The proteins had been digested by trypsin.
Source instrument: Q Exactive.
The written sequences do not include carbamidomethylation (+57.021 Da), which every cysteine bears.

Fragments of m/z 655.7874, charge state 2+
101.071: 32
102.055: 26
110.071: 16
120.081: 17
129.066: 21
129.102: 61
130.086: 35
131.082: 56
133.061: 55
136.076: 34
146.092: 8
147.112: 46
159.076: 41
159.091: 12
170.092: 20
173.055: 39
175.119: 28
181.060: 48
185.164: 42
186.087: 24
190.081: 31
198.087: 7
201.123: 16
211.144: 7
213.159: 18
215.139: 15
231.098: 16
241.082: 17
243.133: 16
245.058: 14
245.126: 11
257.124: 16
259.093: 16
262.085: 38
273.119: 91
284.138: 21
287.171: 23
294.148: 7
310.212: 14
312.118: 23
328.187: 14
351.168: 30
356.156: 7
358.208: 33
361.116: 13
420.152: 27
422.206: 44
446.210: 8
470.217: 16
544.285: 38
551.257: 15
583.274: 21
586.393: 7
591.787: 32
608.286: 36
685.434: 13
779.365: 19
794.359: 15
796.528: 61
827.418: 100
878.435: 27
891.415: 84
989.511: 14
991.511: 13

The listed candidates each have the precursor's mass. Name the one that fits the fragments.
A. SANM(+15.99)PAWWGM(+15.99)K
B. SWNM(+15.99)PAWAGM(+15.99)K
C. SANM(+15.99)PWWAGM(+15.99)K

Option C. Ion types: b and y; matched: 9 for A, 5 for B and 11 for C.

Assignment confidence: 99%
Peak labels: 129.10 y1-H2O | 130.09 y1-NH3 | 131.08 a2 | 147.11 y1 | 159.08 b2 | 159.09 W immonium | 245.13 a3 | 273.12 b3 | 287.17 y3-CH4SO | 294.15 y2 | 351.17 y3 | 356.16 b4-CH4SO | 358.21 y4-CH4SO | 420.15 b4 | 422.21 y4 | 446.21 y7(2+) | 470.22 int(PWW) | 544.29 y5-CH4SO | 608.29 y5 | 794.36 y6 | 827.42 y7-CH4SO | 891.42 y7